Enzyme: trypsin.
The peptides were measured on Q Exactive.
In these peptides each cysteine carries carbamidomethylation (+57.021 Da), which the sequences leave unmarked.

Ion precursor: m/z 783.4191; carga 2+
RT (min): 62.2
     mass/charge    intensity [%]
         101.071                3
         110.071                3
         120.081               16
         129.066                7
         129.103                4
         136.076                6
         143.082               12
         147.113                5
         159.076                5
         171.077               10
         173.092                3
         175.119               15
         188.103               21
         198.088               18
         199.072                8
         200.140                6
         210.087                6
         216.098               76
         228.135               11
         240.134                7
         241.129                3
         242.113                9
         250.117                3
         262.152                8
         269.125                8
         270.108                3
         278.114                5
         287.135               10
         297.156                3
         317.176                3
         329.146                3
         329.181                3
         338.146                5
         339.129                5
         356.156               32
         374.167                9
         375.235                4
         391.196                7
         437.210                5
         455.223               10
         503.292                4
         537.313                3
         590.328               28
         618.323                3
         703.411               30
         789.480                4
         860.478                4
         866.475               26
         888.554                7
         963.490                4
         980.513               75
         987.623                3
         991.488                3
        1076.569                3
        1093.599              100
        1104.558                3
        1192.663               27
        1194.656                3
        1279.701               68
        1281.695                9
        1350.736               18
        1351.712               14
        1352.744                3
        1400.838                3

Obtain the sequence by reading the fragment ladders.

With a charge of 2+, the precursor at m/z 783.4191 amounts to 1564.824 Da as a neutral molecule.

y-ion series, C-terminus onward, starting at 19.018 (water plus a proton):
y1 175.119: +156.101 = R
y2 262.152: +87.033 = S
y3 375.235: +113.083 = L/I
y4 503.292: +128.057 = Q
y5 590.328: +87.036 = S
y6 703.411: +113.083 = L/I
y7 866.475: +163.064 = Y
y8 980.513: +114.038 = N
y9 1093.599: +113.086 = L/I
y10 1192.663: +99.064 = V
y11 1279.701: +87.038 = S
y12 1350.736: +71.035 = A
Interval from the last y ion to the full peptide (MH+): 215.09 = a mass that would fit N + T, or Q + S

Stepping through the b ions from the N-terminus, beginning from a proton (1.007):
b2 216.098: +215.091 = a mass that would fit N + T, or Q + S
b3 287.135: +71.037 = A
b4 374.167: +87.032 = S

Reading, N- to C-terminus: (215.091 Da)ASVLNYLSQLSR (unresolved stretches are given as masses). I and L are not distinguished.

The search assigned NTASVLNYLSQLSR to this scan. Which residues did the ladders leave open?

215.091 = NT (calculated 215.091)
Whole peptide: calculated 1564.821 Da, measured 1564.824.

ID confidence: 0.99
Peak assignments: 101.071 = immonium Q, 136.076 = immonium Y, 159.076 = int(AS), 173.092 = int(TA), 175.119 = y1, 188.103 = a2, 198.088 = b2-H2O, 199.072 = b2-NH3, 200.140 = int(LN-CO), 216.098 = b2, 228.135 = int(LN), 250.117 = int(NY-CO), 262.152 = y2, 269.125 = b3-H2O, 270.108 = b3-NH3, 278.114 = int(NY), 287.135 = b3, 329.181 = int(LSQ), 356.156 = b4-H2O, 374.167 = b4, 375.235 = y3, 391.196 = int(LNY), 455.223 = b5-H2O, 503.292 = y4, 590.328 = y5, 703.411 = y6, 866.475 = y7, 963.490 = y8-NH3, 980.513 = y8, 1076.569 = y9-NH3, 1093.599 = y9, 1192.663 = y10, 1279.701 = y11, 1350.736 = y12